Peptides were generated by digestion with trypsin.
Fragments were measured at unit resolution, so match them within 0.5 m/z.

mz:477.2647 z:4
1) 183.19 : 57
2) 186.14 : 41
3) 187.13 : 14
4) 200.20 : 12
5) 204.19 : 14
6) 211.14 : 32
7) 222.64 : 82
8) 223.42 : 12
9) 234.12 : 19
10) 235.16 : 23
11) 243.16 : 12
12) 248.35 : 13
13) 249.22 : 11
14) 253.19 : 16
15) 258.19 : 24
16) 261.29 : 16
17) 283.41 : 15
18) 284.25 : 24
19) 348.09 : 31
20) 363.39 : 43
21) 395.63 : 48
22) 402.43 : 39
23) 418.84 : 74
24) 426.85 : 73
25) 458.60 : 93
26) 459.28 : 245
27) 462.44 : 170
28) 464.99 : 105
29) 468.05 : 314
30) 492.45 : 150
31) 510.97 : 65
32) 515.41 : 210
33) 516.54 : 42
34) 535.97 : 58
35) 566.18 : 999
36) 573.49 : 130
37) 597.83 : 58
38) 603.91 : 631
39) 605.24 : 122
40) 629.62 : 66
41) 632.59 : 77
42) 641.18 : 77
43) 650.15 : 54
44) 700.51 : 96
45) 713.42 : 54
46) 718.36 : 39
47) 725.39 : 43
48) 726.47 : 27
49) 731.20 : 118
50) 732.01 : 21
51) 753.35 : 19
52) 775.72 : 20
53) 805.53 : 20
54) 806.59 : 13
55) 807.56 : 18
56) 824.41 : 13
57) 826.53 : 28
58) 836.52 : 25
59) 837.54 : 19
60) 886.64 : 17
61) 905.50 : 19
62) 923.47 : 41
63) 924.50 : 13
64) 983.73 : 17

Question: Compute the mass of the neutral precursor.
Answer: With 1.00728 as the proton mass, (m/z − 1.00728) × 4 = 1905.030 Da.

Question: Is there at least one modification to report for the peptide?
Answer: No.

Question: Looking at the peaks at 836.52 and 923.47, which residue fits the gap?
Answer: gap=86.95; residue=serine (S); residue mass=87.03

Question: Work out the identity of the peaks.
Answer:
  515.41 y5
  258.19 y5(2+)
  700.51 y7
  492.45 y9(2+)
  535.97 y10(2+)
  650.15 y12(2+)
  566.18 y16(3+)
  211.14 b2
  836.52 b8
  418.84 b8(2+)
  923.47 b9
  462.44 b9(2+)
  510.97 b10(2+)
  632.59 b12(2+)
  464.99 b13(3+)
  186.14 y2-H2O
  183.19 a2
  603.91 b11(2+) or y17(3+)
  516.54 y5 13C
  924.50 b9 13C

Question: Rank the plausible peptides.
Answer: PIGRPSPMSPWGKPTLGK, 0.99

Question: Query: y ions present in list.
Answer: y5, y7, y9, y10, y12 and y16.

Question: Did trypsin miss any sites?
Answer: None were missed.

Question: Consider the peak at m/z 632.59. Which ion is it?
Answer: mz=632.59; ion=b12(2+); description=the first 12 residues (PIGRPSPMSPWG), charge 2+